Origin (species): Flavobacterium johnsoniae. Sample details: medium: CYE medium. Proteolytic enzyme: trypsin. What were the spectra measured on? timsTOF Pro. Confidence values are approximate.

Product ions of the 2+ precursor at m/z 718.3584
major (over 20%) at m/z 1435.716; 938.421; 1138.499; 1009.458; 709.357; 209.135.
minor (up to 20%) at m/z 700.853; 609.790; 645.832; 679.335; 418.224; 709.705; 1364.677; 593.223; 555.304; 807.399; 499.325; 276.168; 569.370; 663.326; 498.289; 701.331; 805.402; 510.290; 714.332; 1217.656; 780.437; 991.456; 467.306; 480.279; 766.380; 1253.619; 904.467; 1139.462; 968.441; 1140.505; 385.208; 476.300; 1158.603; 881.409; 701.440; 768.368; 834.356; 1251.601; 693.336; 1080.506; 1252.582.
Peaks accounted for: [(766.380, "y6"), (881.409, "y7"), (938.421, "y8"), (1009.458, "y9"), (1138.499, "y10"), (1251.601, "y11"), (1364.677, "y12"), (498.289, "b5"), (555.304, "b6"), (991.456, "y9-H2O"), (480.279, "b5-H2O"), (709.357, "parent-H2O++"), (1435.716, "parent")]
Ranked matches:
- ALLEAGDYEGLQ[Deamidated]R (prob. 0.90)
Modifications: deamidation on Q12; Precursor mass error: +2.2 ppm; Intensity explained: 49%; Protein: Small ribosomal subunit protein uS14 (rpsN, A5FN08); Position in protein: 26-38; Organism: Flavobacterium johnsoniae; Observed mass: 1434.702 Da